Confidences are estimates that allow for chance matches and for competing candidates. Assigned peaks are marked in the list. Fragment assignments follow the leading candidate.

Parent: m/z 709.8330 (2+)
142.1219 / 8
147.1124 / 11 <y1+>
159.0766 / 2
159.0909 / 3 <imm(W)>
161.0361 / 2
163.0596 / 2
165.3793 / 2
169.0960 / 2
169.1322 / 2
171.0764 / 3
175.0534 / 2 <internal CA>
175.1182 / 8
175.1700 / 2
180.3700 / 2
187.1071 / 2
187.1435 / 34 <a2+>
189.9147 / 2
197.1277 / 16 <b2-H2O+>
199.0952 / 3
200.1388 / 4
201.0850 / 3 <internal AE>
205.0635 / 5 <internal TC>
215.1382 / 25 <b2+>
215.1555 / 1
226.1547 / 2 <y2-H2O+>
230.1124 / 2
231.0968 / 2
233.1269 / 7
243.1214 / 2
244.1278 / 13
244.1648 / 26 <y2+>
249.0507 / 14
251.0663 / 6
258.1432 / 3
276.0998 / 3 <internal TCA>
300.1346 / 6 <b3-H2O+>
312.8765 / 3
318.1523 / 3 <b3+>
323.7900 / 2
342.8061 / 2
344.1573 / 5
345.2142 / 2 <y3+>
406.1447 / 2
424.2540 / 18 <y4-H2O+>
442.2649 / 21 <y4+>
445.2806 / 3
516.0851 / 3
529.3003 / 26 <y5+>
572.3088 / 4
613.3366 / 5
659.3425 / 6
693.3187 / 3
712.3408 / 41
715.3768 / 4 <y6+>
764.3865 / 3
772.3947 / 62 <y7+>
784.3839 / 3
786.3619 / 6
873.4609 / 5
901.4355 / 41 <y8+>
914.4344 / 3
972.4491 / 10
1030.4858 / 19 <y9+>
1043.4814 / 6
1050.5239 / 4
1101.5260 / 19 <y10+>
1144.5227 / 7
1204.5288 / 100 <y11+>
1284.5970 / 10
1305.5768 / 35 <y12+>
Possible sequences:
1. ITCAEEGWSPTPK | confident
Monoisotopic mass: 1417.6548 Da | Error: -2.3 ppm | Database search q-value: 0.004 | From protein: Complement factor H-related protein 2 (CFHR2, P36980) | Location: 70-82 | Protein's organism: Homo sapiens | Precursor neutral mass: 1417.651 Da | Order not shown by the fragments: none

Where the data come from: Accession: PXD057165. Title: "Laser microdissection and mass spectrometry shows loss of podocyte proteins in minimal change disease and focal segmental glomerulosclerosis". Species sampled: Homo sapiens. Conditions of this sample: material: kidney glomeruli (laser-microdissected, FFPE biopsy); clinical group: membranous nephropathy. Protein digestion was performed with trypsin. MS used: Q Exactive.